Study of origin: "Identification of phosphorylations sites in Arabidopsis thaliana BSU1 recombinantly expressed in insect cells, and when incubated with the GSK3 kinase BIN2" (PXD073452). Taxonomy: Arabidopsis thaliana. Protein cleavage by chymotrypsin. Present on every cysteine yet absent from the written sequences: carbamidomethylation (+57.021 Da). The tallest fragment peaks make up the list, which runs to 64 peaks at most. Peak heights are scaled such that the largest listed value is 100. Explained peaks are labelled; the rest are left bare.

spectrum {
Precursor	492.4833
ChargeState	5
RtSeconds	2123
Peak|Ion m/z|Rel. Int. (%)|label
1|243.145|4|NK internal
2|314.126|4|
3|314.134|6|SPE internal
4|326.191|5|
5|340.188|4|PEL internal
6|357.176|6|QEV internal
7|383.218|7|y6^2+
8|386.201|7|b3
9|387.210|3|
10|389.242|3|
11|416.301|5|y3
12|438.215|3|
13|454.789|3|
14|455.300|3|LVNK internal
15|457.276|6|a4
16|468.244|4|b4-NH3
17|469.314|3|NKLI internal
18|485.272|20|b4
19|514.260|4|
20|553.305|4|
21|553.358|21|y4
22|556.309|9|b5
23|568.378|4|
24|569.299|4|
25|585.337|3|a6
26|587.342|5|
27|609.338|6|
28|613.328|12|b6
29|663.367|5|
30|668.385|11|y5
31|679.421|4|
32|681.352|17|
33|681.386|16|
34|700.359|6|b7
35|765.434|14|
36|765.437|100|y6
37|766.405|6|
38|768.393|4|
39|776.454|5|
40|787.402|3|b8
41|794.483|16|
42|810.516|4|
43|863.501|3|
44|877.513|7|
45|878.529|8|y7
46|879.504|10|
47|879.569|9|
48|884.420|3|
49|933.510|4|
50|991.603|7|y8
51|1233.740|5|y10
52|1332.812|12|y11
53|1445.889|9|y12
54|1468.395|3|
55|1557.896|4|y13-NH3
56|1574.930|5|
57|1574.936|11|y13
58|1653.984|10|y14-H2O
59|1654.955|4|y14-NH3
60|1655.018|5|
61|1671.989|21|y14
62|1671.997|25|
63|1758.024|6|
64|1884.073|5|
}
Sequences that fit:
1. KQEVAGSSPELVNKLIPDHIKR | 0.99
Chemical formula: C108H184N32O33; Monoisotopic mass: 2457.3704 Da; Explained intensity: 60%; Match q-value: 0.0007; Residues the ladder does not order: K1-E3, N13-K14, I20-R22